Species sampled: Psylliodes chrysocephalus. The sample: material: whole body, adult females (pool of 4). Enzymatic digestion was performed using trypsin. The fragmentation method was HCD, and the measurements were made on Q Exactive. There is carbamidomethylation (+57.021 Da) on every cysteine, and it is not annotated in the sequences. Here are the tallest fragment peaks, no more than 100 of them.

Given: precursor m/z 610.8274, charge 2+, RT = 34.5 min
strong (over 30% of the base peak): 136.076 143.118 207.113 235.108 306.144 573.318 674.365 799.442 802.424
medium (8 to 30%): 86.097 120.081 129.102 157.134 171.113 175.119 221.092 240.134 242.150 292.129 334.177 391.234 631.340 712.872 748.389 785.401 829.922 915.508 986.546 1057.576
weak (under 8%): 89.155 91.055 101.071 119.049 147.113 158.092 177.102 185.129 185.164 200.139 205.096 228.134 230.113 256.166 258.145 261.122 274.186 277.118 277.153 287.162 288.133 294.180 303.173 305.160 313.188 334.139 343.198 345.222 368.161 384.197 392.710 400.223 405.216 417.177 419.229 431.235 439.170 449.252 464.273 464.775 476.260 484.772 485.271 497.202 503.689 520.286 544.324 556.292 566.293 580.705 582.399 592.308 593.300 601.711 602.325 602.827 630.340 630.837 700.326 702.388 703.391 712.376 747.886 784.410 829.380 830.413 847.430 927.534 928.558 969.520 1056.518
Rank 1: YAALQTPMAVR
Probability: 99%
Formula: C54H89N15O15S | Calculated monoisotopic mass: 1219.6383 Da | Precursor error: +1.6 ppm | Intensity explained: 65% | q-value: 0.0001 | Protein: Spectrin alpha chain (PSYICH_LOCUS6512, A0A9P0G8J2) | Protein's organism: Psylliodes chrysocephalus | Neutral mass: 1219.640 Da | Order taken from the database: none
Marked peaks:
* 86.097 = L/I immonium
* 101.071 = Q immonium
* 136.076 = Y immonium
* 143.118 = internal-AV-CO
* 157.134 = internal-AL-CO
* 158.092 = y1-NH3
* 171.113 = internal-AV
* 175.119 = y1
* 185.129 = internal-AL
* 207.113 = a2
* 230.113 = internal-QT
* 235.108 = b2
* 242.150 = internal-LQ
* 256.166 = internal-AAL
* 274.186 = y2
* 287.162 = y5^2+
* 288.133 = b3-H2O
* 306.144 = b3
* 313.188 = internal-ALQ
* 343.198 = internal-LQT
* 345.222 = y3
* 391.234 = a4
* 392.710 = y7-H2O^2+
* 419.229 = b4
* 449.252 = y8-H2O^2+
* 476.260 = y4
* 484.772 = y9-H2O^2+
* 485.271 = y9-H2O^2+ M+1
* 520.286 = y10-H2O^2+
* 556.292 = y5-NH3
* 573.318 = y5
* 674.365 = y6
* 784.410 = y7-H2O
* 785.401 = y7-NH3
* 802.424 = y7
* 915.508 = y8
* 969.520 = y9-NH3
* 986.546 = y9
* 1057.576 = y10